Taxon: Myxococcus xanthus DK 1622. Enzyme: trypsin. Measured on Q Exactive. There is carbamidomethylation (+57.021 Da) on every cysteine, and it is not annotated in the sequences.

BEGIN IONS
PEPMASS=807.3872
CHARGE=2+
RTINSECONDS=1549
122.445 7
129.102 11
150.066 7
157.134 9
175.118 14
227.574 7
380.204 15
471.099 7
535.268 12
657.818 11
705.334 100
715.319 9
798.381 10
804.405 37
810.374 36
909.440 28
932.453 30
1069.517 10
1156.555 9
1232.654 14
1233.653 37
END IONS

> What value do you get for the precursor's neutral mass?
1612.760 Da, i.e. (m/z − 1.00728) × 2.

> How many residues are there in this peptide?
Residues: 16.

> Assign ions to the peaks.
175.118 (y1) | 705.334 (y7) | 804.405 (y8) | 932.453 (y9) | 1069.517 (y10) | 535.268 (y10^2) | 1156.555 (y11) | 657.818 (y13^2) | 715.319 (y14^2) | 810.374 (b8) | 909.440 (b9) | 157.134 (a2) | 798.381 (p-18^2)

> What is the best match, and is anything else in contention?
ALDGTSHQVPTMSGGR (0.99)

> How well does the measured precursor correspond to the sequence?
Taking 807.3887 as the calculated m/z, the error equals -1.8 ppm.

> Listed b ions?
b8 and b9.